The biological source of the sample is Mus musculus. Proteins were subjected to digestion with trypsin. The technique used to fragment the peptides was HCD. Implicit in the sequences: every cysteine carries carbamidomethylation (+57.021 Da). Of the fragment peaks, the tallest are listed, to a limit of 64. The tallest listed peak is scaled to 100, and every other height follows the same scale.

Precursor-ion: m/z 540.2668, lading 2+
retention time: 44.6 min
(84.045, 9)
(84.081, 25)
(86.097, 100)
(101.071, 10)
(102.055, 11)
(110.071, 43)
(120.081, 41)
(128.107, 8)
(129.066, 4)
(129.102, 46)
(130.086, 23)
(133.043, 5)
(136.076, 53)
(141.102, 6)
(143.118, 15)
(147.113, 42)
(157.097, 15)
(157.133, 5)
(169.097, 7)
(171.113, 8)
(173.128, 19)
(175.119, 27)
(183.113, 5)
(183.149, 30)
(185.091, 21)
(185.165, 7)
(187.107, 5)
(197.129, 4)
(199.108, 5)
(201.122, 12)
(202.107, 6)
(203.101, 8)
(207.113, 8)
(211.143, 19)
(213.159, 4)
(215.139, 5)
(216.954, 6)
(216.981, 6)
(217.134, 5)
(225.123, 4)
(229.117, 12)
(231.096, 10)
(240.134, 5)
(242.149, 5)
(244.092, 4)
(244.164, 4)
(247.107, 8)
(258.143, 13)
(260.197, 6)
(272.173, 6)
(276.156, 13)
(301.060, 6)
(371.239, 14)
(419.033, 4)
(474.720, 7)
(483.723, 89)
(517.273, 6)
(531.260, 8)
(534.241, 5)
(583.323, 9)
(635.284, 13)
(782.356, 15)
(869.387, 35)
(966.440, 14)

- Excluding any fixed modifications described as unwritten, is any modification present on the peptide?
  Modifications to report: none.

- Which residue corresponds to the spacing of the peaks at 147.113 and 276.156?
  The separation is 129.043, consistent with glutamate (E) at residue mass 129.043.

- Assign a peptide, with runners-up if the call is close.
  LPSFTEEEK, 0.99

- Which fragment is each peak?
  84.045  imm(E-H2O)
84.081  imm(K-NH3)
86.097  imm(L/I)
102.055  imm(E)
120.081  imm(F)
129.102  y1-H2O
130.086  y1-NH3
147.113  y1
157.097  internal PS-CO
183.149  a2
185.091  internal PS
203.101  internal TE-CO
211.143  b2
231.096  internal TE
258.143  y2-H2O
276.156  y2
474.720  y8-H2O++
483.723  y8++
531.260  prec-H2O++
534.241  y4
635.284  y5
782.356  y6
869.387  y7
966.440  y8